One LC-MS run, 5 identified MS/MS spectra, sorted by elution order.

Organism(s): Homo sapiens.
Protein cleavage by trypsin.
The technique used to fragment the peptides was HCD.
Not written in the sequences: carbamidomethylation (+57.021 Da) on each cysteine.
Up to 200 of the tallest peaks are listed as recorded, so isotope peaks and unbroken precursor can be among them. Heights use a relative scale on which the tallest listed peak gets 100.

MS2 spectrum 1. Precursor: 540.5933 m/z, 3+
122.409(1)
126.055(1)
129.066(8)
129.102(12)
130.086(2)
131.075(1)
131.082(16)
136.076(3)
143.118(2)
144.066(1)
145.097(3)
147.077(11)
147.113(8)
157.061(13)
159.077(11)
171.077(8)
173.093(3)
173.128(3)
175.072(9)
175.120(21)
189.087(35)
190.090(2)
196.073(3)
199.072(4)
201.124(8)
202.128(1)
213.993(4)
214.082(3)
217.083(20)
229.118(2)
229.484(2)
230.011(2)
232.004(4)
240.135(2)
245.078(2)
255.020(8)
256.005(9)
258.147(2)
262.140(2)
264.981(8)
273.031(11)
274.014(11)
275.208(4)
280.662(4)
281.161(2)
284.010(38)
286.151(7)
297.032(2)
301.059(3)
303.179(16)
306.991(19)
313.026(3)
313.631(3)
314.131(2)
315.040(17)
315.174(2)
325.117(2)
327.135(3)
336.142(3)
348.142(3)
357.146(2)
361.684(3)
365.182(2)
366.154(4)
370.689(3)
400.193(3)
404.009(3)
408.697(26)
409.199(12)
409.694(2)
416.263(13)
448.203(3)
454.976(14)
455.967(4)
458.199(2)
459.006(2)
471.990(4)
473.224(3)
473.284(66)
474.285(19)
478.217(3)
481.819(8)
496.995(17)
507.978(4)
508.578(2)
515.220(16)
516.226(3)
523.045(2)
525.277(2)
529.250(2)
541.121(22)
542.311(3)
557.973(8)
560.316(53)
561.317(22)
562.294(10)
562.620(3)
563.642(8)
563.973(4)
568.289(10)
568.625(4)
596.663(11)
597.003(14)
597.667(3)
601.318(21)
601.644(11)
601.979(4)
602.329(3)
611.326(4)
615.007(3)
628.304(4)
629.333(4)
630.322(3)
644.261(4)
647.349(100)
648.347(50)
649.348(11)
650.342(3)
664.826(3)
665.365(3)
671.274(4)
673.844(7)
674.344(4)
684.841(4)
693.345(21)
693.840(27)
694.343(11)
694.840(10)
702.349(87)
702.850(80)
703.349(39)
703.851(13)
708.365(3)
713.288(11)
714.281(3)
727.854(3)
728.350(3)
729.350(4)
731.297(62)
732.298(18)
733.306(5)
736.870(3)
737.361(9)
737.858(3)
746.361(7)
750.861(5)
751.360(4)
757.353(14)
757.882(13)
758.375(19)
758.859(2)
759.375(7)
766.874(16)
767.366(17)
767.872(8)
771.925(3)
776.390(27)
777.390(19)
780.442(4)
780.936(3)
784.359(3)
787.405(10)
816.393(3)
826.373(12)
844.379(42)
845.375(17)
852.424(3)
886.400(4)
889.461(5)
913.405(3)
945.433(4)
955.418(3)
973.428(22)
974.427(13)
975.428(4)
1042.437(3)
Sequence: [+42.0106]-SSGGREDLESSGLQR
How sure: secure
Lower-ranked matches: -
Chemical formula: C63H106N22O28
Precursor error: +2.1 ppm
Share of listed intensity explained: 61%
Source protein: Jupiter microtubule associated homolog 1 (JPT1, Q9UK76)
Residues: 70-84
Annotated peaks: 647.35 -> y6 | 702.35 -> y13++ | 702.85 -> y13++ M+1 | 473.28 -> y4 | 731.30 -> b7 | 560.32 -> y5 | 648.35 -> y6 M+1 | 844.38 -> b8 | 703.35 -> y13++ M+2 | 189.09 -> a2 | 776.39 -> y7 | 693.84 -> y13-NH3++ | 973.43 -> b9 | 561.32 -> y5 M+1 | 175.12 -> y1 | 693.35 -> y13-H2O++ | 217.08 -> b2 | 777.39 -> y7 M+1 | 758.38 -> y7-H2O | 474.29 -> y4 M+1 | 732.30 -> b7 M+1 | 845.38 -> b8 M+1 | 303.18 -> y2 | 974.43 -> b9 M+1 | 157.06 -> internal-SS-H2O | 703.85 -> y13++ M+3 | 416.26 -> y3 | 826.37 -> b8-H2O | 649.35 -> y6 M+2 | 147.08 -> internal-SS-CO | 694.34 -> y13-NH3++ M+1 | 713.29 -> b7-H2O | 694.84 -> y13-NH3++ M+2 | 175.07 -> internal-SS | 201.12 -> internal-DL-CO | 286.15 -> y2-NH3 | 759.38 -> y7-H2O M+1 | 673.84 -> y12++ | 733.31 -> b7 M+2 | 945.43 -> a9 | 280.66 -> y5++ | 629.33 -> y6-H2O | 199.07 -> b2-H2O | 674.34 -> y12++ M+1 | 366.15 -> b7++ | 975.43 -> b9 M+2 | 630.32 -> y6-NH3 | 400.19 -> internal-GGRE | 664.83 -> y12-H2O++ | 1042.44 -> b10-H2O | 542.31 -> y5-H2O | 955.42 -> b9-H2O | 458.20 -> internal-GRED | 281.16 -> y5++ M+1 | 357.15 -> b7-H2O++ | 190.09 -> a2 M+1 | 240.14 -> internal-SGL-H2O | 229.12 -> internal-DL | 258.15 -> internal-SGL | 315.17 -> y6-H2O++ | 245.08 -> internal-ED | 202.13 -> internal-DL-CO M+1

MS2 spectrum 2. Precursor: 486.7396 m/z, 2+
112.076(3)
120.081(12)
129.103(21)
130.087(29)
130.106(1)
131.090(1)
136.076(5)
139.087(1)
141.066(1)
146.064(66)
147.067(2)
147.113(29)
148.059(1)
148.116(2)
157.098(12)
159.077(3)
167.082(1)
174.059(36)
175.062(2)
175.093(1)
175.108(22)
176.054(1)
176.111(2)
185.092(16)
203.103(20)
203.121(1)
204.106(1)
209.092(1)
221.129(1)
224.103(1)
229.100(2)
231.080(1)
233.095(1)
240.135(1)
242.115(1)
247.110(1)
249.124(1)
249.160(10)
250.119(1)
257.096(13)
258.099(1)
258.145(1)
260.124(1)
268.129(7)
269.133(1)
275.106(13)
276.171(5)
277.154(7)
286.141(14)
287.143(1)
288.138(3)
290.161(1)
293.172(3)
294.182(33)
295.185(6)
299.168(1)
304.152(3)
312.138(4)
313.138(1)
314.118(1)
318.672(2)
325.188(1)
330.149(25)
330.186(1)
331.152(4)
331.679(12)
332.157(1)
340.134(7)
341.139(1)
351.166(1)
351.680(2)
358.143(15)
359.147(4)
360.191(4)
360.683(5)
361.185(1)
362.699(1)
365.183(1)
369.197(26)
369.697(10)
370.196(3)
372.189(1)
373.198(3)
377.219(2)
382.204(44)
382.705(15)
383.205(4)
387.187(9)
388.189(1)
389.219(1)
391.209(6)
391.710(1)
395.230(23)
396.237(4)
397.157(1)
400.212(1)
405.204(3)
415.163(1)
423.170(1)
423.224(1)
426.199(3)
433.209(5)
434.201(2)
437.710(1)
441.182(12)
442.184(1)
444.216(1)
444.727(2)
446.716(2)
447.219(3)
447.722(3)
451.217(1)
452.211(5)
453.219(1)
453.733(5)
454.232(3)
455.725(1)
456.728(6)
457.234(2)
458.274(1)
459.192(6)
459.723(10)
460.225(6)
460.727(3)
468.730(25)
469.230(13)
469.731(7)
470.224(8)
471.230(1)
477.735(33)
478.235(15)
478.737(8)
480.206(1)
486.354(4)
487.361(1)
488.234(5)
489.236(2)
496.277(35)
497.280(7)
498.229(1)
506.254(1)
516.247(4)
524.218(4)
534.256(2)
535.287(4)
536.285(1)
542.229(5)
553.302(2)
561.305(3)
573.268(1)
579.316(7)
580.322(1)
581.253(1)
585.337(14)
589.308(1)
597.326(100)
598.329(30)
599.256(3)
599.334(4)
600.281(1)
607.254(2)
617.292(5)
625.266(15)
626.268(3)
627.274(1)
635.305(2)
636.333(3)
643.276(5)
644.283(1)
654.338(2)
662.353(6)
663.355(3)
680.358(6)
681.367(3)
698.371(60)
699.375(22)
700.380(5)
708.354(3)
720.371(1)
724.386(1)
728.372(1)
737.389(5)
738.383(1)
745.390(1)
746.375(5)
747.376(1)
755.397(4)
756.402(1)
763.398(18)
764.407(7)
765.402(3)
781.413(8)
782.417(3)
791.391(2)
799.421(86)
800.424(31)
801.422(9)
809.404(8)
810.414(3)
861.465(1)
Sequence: [+42.0106]-MTTTTTFK
How sure: secure
Lower-ranked matches: -
Chemical formula: C42H69N9O15S
Precursor error: +1.3 ppm
Share of listed intensity explained: 61%
Source protein: Jupiter microtubule associated homolog 1 (JPT1, Q9UK76)
Residues: 1-8
Annotated peaks: 597.33 -> y5 | 799.42 -> y7 | 146.06 -> a1 | 698.37 -> y6 | 174.06 -> b1 | 496.28 -> y4 | 294.18 -> y2 | 477.74 -> parent-H2O++ | 800.42 -> y7 M+1 | 598.33 -> y5 M+1 | 130.09 -> y1-NH3 | 147.11 -> y1 | 395.23 -> y3 | 175.11 -> internal-TT-CO | 699.38 -> y6 M+1 | 129.10 -> y1-H2O | 203.10 -> internal-TT | 185.09 -> internal-TT-H2O | 478.24 -> parent-H2O++ M+1 | 358.14 -> b3-H2O | 286.14 -> internal-TTT-H2O | 257.10 -> b2-H2O | 275.11 -> b2 | 120.08 -> imm(F) | 801.42 -> y7 M+2 | 781.41 -> y7-H2O | 478.74 -> parent-H2O++ M+2 | 277.15 -> y2-NH3 | 579.32 -> y5-H2O | 497.28 -> y4 M+1 | 459.19 -> b4-H2O | 680.36 -> y6-H2O | 391.21 -> y7-H2O++ | 295.19 -> y2 M+1 | 700.38 -> y6 M+2 | 276.17 -> y2-H2O | 396.24 -> y3 M+1 | 599.33 -> y5 M+2 | 359.15 -> b3-H2O M+1 | 782.42 -> y7-H2O M+1 | 681.37 -> y6-H2O M+1 | 304.15 -> internal-TTT | 147.07 -> a1 M+1 | 377.22 -> y3-H2O | 176.11 -> internal-TT-CO M+1 | 175.06 -> b1 M+1 | 148.12 -> y1 M+1 | 221.13 -> internal-TF-CO | 451.22 -> internal-TTTF | 580.32 -> y5-H2O M+1 | 391.71 -> y7-H2O++ M+1 | 249.12 -> internal-TF | 258.10 -> b2-H2O M+1 | 400.21 -> y7++ | 290.16 -> y5-H2O++ | 287.14 -> internal-TTT-H2O M+1 | 204.11 -> internal-TT M+1 | 247.11 -> a2 | 130.11 -> y1-H2O M+1 | 131.09 -> y1-NH3 M+1 | 299.17 -> y5++

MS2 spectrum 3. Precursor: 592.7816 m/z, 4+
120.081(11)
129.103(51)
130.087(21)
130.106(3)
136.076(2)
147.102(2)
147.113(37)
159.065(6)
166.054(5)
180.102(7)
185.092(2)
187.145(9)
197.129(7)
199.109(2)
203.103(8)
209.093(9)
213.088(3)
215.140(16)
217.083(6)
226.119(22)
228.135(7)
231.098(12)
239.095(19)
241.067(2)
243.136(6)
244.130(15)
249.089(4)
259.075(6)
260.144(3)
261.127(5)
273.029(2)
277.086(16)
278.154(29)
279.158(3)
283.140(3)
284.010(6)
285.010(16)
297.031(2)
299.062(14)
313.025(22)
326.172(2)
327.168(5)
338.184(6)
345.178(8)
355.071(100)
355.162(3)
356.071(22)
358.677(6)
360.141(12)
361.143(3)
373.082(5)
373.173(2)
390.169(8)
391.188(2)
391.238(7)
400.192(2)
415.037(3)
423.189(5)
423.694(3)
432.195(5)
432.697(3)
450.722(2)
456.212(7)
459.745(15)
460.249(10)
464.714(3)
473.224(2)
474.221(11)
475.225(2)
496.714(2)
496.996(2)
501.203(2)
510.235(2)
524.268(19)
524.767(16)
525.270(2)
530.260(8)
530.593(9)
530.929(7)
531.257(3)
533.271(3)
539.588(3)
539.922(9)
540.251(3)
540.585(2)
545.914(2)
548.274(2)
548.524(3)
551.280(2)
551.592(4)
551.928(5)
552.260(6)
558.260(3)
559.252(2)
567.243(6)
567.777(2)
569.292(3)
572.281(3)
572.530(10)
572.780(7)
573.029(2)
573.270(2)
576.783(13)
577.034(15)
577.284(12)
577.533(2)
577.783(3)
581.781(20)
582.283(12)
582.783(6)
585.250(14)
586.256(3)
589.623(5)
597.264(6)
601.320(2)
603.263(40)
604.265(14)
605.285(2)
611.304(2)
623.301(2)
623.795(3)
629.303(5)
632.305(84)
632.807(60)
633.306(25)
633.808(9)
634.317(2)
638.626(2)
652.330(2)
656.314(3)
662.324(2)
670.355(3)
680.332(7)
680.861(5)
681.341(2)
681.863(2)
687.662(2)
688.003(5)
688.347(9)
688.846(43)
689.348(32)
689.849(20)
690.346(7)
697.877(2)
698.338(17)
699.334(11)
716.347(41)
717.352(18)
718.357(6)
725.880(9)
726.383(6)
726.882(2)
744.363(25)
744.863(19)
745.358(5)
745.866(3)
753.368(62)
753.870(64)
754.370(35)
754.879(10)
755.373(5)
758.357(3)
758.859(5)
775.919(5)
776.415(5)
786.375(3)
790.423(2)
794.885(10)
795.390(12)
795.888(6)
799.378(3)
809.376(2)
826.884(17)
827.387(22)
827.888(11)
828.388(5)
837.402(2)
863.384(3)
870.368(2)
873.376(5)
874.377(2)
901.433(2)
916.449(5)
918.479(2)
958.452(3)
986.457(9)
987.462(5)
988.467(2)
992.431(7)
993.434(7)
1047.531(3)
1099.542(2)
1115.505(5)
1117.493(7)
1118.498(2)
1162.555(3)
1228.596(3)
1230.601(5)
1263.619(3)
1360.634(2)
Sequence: DKTEELM[+15.9949]ELTDEQRNELMK
How sure: secure
Lower-ranked matches: -
Chemical formula: C96H162N26O39S2
Precursor error: +1.6 ppm
Share of listed intensity explained: 69%
Source protein: Ubiquitin carboxyl-terminal hydrolase 47 (USP47, Q96K76)
Residues: 1319-1337
Annotated peaks: 632.31 -> y10++ | 753.87 -> y12++ M+1 | 753.37 -> y12++ | 632.81 -> y10++ M+1 | 129.10 -> y1-H2O | 688.85 -> y11++ | 716.35 -> b6 | 603.26 -> b5 | 147.11 -> y1 | 754.37 -> y12++ M+2 | 689.35 -> y11++ M+1 | 278.15 -> y2 | 744.36 -> y12-H2O++ | 633.31 -> y10++ M+2 | 226.12 -> b2-H2O | 827.39 -> y13++ M+1 | 130.09 -> y1-NH3 | 689.85 -> y11++ M+2 | 581.78 -> y9++ | 524.27 -> y8++ | 744.86 -> y12-H2O++ M+1 | 717.35 -> b6 M+1 | 698.34 -> b6-H2O | 826.88 -> y13++ | 215.14 -> internal-LT | 524.77 -> y8++ M+1 | 277.09 -> internal-M[+15.9949]E | 244.13 -> b2 | 577.03 -> parent-CH4SO++++ M+1 | 459.75 -> y7++ | 604.27 -> b5 M+1 | 585.25 -> b5-H2O | 576.78 -> parent-CH4SO++++ | 360.14 -> internal-TEE | 795.39 -> y13-CH4SO++ M+1 | 231.10 -> internal-TE | 577.28 -> parent-CH4SO++++ M+2 | 582.28 -> y9++ M+1 | 827.89 -> y13++ M+2 | 474.22 -> b4 | 794.89 -> y13-CH4SO++ | 460.25 -> y7++ M+1 | 187.15 -> internal-LT-CO | 633.81 -> y10++ M+3 | 390.17 -> internal-ELM[+15.9949] | 345.18 -> b3 | 203.10 -> internal-TE-CO | 197.13 -> internal-LT-H2O | 456.21 -> b4-H2O | 680.33 -> y11-NH3++ | 391.24 -> y3 | 690.35 -> y11++ M+3 | 993.43 -> b8 M+1 | 992.43 -> b8 | 572.78 -> y9-H2O++ | 582.78 -> y9++ M+2 | 243.14 -> internal-EL | 217.08 -> internal-TD | 795.89 -> y13-CH4SO++ M+2 | 718.36 -> b6 M+2 | 552.26 -> y13+++ M+2 | 358.68 -> b6++ | 259.08 -> internal-M[+15.9949]E-H2O | 423.19 -> b7-H2O++ | 327.17 -> b3-H2O | 745.36 -> y12-H2O++ M+2 | 261.13 -> y2-NH3 | 828.39 -> y13++ M+3 | 551.93 -> y13+++ M+1 | 432.20 -> b7++ | 551.59 -> y13+++ | 249.09 -> internal-M[+15.9949]E-CO | 1047.53 -> y8 | 279.16 -> y2 M+1 | 623.80 -> y10-NH3++ | 260.14 -> y2-H2O | 863.38 -> b7 | 423.69 -> b7-H2O++ M+1 | 1162.56 -> y9 | 586.26 -> b5-H2O M+1 | 130.11 -> y1-H2O M+1 | 213.09 -> internal-TE-H2O | 745.87 -> y12-H2O++ M+3 | 361.14 -> internal-TEE M+1 | 432.70 -> b7++ M+1 | 473.22 -> internal-TEEL | 573.27 -> y9-NH3++ | 918.48 -> y7 | 475.23 -> b4 M+1 | 496.71 -> b8++ | 400.19 -> internal-RNE | 577.53 -> parent-CH4SO++++ M+3 | 790.42 -> y6 | 623.30 -> y10-H2O++ | 525.27 -> y8++ M+2

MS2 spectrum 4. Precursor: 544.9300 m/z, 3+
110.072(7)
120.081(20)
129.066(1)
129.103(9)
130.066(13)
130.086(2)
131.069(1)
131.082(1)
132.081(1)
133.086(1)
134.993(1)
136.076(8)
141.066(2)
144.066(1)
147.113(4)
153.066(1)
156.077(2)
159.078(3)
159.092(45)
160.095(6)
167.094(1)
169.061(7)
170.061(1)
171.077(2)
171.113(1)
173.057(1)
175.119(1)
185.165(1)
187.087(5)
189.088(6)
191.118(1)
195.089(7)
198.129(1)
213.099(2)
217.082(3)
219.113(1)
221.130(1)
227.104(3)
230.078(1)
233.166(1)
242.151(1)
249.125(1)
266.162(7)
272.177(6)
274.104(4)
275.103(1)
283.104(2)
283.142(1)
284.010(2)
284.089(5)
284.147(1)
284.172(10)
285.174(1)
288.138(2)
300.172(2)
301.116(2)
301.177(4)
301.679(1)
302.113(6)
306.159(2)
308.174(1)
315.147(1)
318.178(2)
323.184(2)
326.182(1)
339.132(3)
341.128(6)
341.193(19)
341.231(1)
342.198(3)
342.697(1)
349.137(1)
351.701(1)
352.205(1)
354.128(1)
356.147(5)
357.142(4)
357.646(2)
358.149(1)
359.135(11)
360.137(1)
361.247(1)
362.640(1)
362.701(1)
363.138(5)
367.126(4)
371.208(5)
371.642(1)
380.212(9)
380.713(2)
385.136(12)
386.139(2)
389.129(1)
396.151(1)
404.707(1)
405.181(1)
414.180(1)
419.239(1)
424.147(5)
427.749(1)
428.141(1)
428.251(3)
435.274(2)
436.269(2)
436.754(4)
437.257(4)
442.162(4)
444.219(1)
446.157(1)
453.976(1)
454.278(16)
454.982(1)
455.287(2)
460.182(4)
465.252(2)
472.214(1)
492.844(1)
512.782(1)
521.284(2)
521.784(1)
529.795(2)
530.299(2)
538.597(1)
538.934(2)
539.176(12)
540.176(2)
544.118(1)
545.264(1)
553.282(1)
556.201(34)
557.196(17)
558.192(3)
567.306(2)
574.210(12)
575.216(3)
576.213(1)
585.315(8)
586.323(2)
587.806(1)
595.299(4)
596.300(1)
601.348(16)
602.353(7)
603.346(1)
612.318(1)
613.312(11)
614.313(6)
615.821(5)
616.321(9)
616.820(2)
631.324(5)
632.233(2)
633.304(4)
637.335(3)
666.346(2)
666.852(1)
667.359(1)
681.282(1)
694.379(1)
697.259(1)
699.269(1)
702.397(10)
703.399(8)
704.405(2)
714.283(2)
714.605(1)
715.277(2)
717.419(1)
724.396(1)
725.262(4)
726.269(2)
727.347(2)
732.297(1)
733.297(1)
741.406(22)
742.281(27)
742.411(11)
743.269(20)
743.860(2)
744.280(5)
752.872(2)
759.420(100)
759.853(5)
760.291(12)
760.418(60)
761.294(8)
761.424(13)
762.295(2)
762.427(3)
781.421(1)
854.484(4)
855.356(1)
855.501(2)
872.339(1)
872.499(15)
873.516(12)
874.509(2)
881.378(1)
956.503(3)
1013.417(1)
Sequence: QGDTGDWIGTFLGHK selected as M+1
How sure: probable
Lower-ranked matches: -
Chemical formula: C73H106N20O23
Share of listed intensity explained: 73%
Source protein: Serine-threonine kinase receptor-associated protein (STRAP, Q9Y3F4)
Residues: 45-59
Annotated peaks: 759.42 -> y7 | 760.42 -> y7 M+1 | 159.09 -> imm(W) | 556.20 -> b6-H2O | 742.28 -> b7-H2O | 741.41 -> y7-H2O | 743.27 -> b7-NH3 | 120.08 -> imm(F) | 341.19 -> y3 | 601.35 -> y5 | 454.28 -> y4 | 872.50 -> y8 | 761.42 -> y7 M+2 | 574.21 -> b6 | 760.29 -> b7 | 385.14 -> b4-NH3 | 742.41 -> y7-H2O M+1 | 359.14 -> internal-GDW | 702.40 -> y6 | 284.17 -> y2 | 129.10 -> y1-H2O | 380.21 -> y7++ | 616.32 -> y11++ M+1 | 761.29 -> b7 M+1 | 703.40 -> y6 M+1 | 110.07 -> imm(H) | 266.16 -> y2-H2O | 602.35 -> y5 M+1 | 169.06 -> b2-NH3 | 195.09 -> internal-GH | 302.11 -> internal-DW | 272.18 -> internal-WI-CO | 160.10 -> imm(W) M+1 | 189.09 -> internal-DT-CO | 744.28 -> b7-NH3 M+1 | 284.09 -> b3-NH3 | 615.82 -> y11++ | 371.21 -> y7-H2O++ | 274.10 -> internal-GDT | 301.18 -> y5++ | 147.11 -> y1 | 442.16 -> b5-NH3 | 437.26 -> y4-NH3 | 436.75 -> y8++ | 854.48 -> y8-H2O | 460.18 -> internal-TGDW | 575.22 -> b6 M+1 | 217.08 -> internal-DT | 428.25 -> y8-H2O++ M+1 | 762.43 -> y7 M+3 | 342.20 -> y3 M+1 | 159.08 -> internal-TG | 616.82 -> y11++ M+2 | 130.09 -> y1-NH3 | 743.86 -> y14-NH3++ | 704.41 -> y6 M+2 | 762.30 -> b7 M+2 | 530.30 -> y9++ M+1 | 538.93 -> parent-H2O+++ M+1 | 141.07 -> internal-TG-H2O | 386.14 -> b4-NH3 M+1 | 521.28 -> y9-NH3++ | 380.71 -> y7++ M+1 | 666.35 -> y12++ | 283.10 -> b3-H2O | 529.80 -> y9++ | 323.18 -> y3-H2O | 301.12 -> b3 | 436.27 -> y4-H2O | 300.17 -> internal-WI | 308.17 -> internal-LGH | 427.75 -> y8-H2O++ | 733.30 -> a7 M+1 | 538.60 -> parent-H2O+++ | 732.30 -> a7 | 360.14 -> internal-GDW M+1 | 285.17 -> y2 M+1 | 221.13 -> internal-TF-CO | 666.85 -> y12++ M+1 | 131.08 -> internal-TG-CO | 667.36 -> y12++ M+2 | 173.06 -> internal-GD | 351.70 -> y6++ | 167.09 -> internal-GH-CO | 521.78 -> y9-NH3++ M+1 | 249.13 -> internal-TF | 855.36 -> b8-H2O | 301.68 -> y5++ M+1 | 171.11 -> internal-IG | 352.21 -> y6++ M+1 | 389.13 -> internal-DTGD

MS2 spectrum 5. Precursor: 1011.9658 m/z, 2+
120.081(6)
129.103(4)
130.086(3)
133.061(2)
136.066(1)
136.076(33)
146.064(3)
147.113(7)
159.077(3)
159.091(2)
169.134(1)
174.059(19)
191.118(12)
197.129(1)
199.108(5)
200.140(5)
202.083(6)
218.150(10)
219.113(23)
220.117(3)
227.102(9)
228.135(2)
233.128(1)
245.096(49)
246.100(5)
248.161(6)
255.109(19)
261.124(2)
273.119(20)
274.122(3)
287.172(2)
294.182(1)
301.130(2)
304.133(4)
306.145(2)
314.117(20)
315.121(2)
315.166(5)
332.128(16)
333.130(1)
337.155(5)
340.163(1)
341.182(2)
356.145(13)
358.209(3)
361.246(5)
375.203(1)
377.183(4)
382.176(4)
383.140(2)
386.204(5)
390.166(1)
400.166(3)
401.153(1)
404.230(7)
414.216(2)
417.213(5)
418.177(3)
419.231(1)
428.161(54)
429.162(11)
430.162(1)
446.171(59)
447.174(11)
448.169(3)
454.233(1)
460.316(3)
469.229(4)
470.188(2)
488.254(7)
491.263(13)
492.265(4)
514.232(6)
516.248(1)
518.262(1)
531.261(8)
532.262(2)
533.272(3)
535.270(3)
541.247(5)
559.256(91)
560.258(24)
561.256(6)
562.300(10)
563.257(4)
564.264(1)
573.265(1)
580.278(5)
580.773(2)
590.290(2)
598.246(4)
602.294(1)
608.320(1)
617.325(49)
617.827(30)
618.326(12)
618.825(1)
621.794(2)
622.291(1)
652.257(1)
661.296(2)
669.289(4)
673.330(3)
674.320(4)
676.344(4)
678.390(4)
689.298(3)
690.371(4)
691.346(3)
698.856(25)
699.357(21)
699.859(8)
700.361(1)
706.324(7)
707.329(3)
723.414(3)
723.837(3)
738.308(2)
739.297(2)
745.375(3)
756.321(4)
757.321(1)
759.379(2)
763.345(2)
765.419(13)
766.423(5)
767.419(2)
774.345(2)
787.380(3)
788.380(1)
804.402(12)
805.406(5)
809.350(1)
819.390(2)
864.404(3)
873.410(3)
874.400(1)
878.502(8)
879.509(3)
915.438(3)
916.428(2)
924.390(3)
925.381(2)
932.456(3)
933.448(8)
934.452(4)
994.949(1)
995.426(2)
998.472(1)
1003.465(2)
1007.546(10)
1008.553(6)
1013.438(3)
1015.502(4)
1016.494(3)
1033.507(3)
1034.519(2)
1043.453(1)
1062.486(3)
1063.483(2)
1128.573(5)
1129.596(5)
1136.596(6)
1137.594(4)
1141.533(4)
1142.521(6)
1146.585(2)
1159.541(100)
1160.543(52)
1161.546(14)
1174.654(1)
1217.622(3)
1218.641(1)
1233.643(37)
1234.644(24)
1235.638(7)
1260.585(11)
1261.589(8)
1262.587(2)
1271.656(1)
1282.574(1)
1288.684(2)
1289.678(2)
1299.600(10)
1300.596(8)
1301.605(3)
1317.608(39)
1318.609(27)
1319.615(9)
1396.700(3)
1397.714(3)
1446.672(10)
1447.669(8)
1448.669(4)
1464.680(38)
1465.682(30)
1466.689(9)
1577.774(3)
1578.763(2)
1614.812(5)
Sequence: [+42.0106]-MASNIFGTPEENQASWAK
How sure: secure
Lower-ranked matches: -
Chemical formula: C88H131N23O30S
Precursor error: +0.9 ppm
Share of listed intensity explained: 65%
Source protein: Jupiter microtubule associated homolog 1 (JPT1, Q9UK76)
Residues: 47-64
Annotated peaks: 1159.54 -> y10 | 559.26 -> b5 | 446.17 -> b4 | 428.16 -> b4-H2O | 1160.54 -> y10 M+1 | 245.10 -> b2 | 1317.61 -> y12 | 1464.68 -> y13 | 1465.68 -> y13 M+1 | 1318.61 -> y12 M+1 | 560.26 -> b5 M+1 | 273.12 -> internal-ASN | 314.12 -> b3-H2O | 174.06 -> b1 | 255.11 -> internal-ASN-H2O | 332.13 -> b3 | 1161.55 -> y10 M+2 | 491.26 -> y4 | 356.15 -> internal-PEE | 804.40 -> y7 | 447.17 -> b4 M+1 | 1260.59 -> y11 | 429.16 -> b4-H2O M+1 | 1299.60 -> y12-H2O | 562.30 -> y5 | 1446.67 -> y13-H2O | 218.15 -> y2 | 1319.62 -> y12 M+2 | 227.10 -> internal-PE | 1466.69 -> y13 M+2 | 531.26 -> a5 | 933.45 -> y8 | 1300.60 -> y12-H2O M+1 | 1447.67 -> y13-H2O M+1 | 1261.59 -> y11 M+1 | 404.23 -> y3 | 706.32 -> b6 | 147.11 -> y1 | 202.08 -> internal-SN | 1142.52 -> y10-NH3 | 120.08 -> imm(F) | 561.26 -> b5 M+2 | 200.14 -> y2-H2O | 386.20 -> internal-ASNI | 580.28 -> y10++ | 246.10 -> b2 M+1 | 315.17 -> internal-SNI | 541.25 -> b5-H2O | 199.11 -> internal-TP | 805.41 -> y7 M+1 | 129.10 -> y1-H2O | 304.13 -> a3 | 1141.53 -> y10-H2O | 669.29 -> internal-PEENQA | 598.25 -> internal-PEENQ | 1448.67 -> y13-H2O M+2 | 934.45 -> y8 M+1 | 492.27 -> y4 M+1 | 130.09 -> y1-NH3 | 1301.61 -> y12-H2O M+2 | 1577.77 -> y14 | 1062.49 -> y9 | 146.06 -> a1 | 707.33 -> b6 M+1 | 274.12 -> internal-ASN M+1 | 915.44 -> y8-H2O | 689.30 -> b6-NH3 | 418.18 -> a4 | 673.33 -> y6-NH3 | 159.08 -> internal-AS | 723.84 -> y13-H2O++ | 787.38 -> y7-NH3 | 315.12 -> b3-H2O M+1 | 470.19 -> internal-PEEN | 763.35 -> b7 | 532.26 -> a5 M+1 | 228.14 -> internal-NI | 306.15 -> internal-FGT | 621.79 -> y11-H2O++ | 1063.48 -> y9 M+1 | 1262.59 -> y11 M+2 | 159.09 -> imm(W) | 788.38 -> y7-NH3 M+1 | 622.29 -> y11-H2O++ M+1 | 333.13 -> b3 M+1 | 419.23 -> internal-IFGT | 375.20 -> internal-NIF | 430.16 -> b4-H2O M+2